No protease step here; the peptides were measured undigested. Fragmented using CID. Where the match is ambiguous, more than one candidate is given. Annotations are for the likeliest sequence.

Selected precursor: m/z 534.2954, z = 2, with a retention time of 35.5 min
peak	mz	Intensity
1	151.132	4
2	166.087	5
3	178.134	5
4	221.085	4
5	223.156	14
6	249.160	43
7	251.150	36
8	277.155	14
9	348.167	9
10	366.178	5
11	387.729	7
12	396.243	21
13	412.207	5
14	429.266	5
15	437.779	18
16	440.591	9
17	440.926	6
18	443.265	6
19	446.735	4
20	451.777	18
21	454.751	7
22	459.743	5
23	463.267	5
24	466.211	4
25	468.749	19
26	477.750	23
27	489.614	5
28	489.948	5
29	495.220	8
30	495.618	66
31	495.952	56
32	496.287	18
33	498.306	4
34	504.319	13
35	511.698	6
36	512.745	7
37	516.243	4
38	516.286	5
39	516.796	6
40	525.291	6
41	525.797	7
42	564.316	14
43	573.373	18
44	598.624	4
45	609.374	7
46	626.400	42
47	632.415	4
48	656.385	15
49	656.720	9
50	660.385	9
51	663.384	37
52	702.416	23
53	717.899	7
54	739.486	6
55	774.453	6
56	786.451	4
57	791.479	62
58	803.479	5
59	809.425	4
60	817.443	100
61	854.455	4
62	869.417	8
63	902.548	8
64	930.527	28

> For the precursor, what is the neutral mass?
1066.576 Da, obtained as 2 × (m/z − 1.00728).

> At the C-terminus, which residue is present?
Residue: leucine or isoleucine (L/I).

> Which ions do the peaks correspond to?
[(573.373, "y5"), (702.416, "y6"), (817.443, "y7"), (930.527, "y8"), (251.150, "b2"), (366.178, "b3"), (495.220, "b4"), (412.207, "b7^2"), (468.749, "b8^2"), (348.167, "b3-H2O"), (459.743, "b8-H2O^2"), (223.156, "a2"), (525.291, "precursor-H2O^2"), (525.797, "precursor-H2O^2 13C")]

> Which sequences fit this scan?
HLDEARTLL, almost certain
Likely also present: YLKVKGNVF (2+, m/z 534.32): y1 166.087, b2 277.155, b4 504.319, y5 564.316, b5 632.415, y6 663.384, y7 791.479, b7 803.479, b8 902.548